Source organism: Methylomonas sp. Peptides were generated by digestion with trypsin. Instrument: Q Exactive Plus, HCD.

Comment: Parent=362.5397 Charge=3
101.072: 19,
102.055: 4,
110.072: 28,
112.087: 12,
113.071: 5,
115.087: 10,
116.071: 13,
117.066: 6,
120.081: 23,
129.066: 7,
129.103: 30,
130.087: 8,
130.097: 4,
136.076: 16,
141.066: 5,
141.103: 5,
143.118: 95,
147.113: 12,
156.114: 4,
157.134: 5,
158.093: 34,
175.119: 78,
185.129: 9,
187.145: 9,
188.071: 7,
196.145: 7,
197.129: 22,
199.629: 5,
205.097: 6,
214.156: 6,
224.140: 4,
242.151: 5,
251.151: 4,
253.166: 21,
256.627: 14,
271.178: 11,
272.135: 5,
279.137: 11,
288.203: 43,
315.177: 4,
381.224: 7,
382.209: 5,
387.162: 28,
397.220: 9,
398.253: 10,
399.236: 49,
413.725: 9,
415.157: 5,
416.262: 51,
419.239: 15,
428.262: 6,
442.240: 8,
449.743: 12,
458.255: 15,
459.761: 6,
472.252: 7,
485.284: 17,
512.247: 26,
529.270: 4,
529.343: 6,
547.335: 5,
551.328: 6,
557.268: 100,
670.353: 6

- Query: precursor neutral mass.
  It is 1084.597 Da, since (m/z − 1.00728) × 3 gives that value.

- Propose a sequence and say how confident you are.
  [Carbamidomethyl]-IRDDIQLR (fairly high)

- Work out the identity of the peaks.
  immonium Q 101.072
immonium R-NH3 112.087
a1 143.118
y1-NH3 158.093
y1 175.119
internal-IQ-CO 214.156
internal-IQ 242.151
y2-NH3 271.178
internal-RD 272.135
b4²⁺ 279.137
y2 288.203
internal-RDD 387.162
y3-H2O 398.253
y3-NH3 399.236
y3 416.262
b3 442.240
y7-NH3²⁺ 449.743
y7²⁺ 458.255
a4 529.270
y4 529.343
b4 557.268
b5 670.353

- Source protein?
  UvrABC system protein A (uvrA, A0ABY2CLQ2, Methylomonas methanica), residues 209 to 216; number of other genes with the same peptide: 1.

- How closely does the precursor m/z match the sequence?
  -1.5 ppm, based on a calculated m/z of 362.5402.

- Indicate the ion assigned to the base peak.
  The ion at m/z 557.268 is b4, corresponding to the first 4 residues (IRDD), charge 1+.

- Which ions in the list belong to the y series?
  y1, y2, y3, y4 and y7.